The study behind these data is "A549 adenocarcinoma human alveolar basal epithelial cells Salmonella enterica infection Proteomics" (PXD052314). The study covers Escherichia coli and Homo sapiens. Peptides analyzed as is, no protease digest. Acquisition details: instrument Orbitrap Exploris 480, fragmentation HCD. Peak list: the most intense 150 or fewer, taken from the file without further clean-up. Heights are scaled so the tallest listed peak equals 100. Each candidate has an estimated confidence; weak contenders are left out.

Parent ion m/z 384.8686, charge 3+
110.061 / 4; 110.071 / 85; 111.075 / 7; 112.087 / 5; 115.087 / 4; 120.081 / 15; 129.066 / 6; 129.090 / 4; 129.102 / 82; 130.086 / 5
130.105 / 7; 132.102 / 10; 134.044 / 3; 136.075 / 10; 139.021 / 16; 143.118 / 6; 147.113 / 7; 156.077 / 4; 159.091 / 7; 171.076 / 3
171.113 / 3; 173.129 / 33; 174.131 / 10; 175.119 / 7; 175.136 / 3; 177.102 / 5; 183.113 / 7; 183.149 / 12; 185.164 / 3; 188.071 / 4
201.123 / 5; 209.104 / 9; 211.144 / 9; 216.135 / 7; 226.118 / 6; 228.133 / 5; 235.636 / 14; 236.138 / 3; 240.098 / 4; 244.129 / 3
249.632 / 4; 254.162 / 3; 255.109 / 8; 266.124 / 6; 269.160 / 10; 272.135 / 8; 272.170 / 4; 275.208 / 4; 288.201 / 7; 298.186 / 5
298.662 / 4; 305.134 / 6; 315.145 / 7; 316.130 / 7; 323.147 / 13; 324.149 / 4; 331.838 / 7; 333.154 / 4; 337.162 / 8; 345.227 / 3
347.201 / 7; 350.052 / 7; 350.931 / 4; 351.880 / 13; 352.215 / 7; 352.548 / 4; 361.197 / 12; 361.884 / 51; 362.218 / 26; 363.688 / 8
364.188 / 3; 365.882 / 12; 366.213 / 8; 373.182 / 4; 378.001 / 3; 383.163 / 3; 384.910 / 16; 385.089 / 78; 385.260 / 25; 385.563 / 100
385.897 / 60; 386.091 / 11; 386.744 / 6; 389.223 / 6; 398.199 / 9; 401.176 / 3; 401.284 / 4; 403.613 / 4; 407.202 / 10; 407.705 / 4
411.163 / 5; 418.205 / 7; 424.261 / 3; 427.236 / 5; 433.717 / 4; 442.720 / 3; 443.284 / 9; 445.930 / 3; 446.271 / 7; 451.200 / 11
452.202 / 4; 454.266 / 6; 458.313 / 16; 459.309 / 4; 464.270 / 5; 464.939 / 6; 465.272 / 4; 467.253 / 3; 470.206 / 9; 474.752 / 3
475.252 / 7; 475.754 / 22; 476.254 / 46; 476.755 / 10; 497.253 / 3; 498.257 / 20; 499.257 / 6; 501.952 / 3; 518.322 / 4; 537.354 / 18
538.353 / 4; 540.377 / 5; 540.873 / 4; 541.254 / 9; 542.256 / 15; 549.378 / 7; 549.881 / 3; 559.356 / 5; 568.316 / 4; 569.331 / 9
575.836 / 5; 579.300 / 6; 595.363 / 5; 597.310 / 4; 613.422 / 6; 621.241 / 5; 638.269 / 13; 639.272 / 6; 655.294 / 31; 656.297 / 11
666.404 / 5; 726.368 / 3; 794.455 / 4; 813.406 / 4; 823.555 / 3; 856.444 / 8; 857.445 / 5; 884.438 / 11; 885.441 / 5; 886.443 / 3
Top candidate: GFRHIDSAHL
Chance of being right: 99%
Molecular formula: C51H77N17O14 | Monoisotopic mass: 1151.5836 Da | Error: +0.3 ppm | Matched intensity: 19% | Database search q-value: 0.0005 | Stretches of unproven order: G1-F2
Marked peaks: 110.071 is imm. H; 111.075 is imm. H+i; 112.087 is imm. R-NH3; 120.081 is imm. F; 132.102 is y1; 177.102 is a2; 249.632 is b4²⁺; 269.160 is y2; 361.197 is b3; 363.688 is b6²⁺; 364.188 is b6²⁺+i; 398.199 is b7-H2O²⁺; 407.202 is b7²⁺; 407.705 is b7²⁺+i; 411.163 is DSAH internal; 427.236 is y4; 433.717 is b8-H2O²⁺; 442.720 is b8²⁺; 474.752 is y8²⁺; 498.257 is b4; 499.257 is b4+i; 542.256 is y5; 726.368 is b6; 813.406 is b7; 856.444 is a8; 857.445 is a8+i; 884.438 is b8; 885.441 is b8+i; 886.443 is b8+2i